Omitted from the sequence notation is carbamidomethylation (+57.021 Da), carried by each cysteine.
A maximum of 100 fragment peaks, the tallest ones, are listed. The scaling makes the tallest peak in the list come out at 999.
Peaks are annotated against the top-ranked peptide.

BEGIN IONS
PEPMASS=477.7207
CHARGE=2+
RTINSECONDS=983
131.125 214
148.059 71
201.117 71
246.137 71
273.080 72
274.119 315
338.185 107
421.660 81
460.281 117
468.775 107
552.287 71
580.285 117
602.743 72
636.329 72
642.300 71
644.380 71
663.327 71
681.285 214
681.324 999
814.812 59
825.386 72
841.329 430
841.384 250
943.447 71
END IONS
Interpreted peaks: 681.324 -> y5, 663.327 -> y5-H2O
Best match: SADFEMVR (60%)
Precursor neutral mass: 953.427 Da

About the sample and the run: In terms of species, the sample is from Opisthorchis viverrini. The sample was digested using trypsin. Spectra from TripleTOF 6600.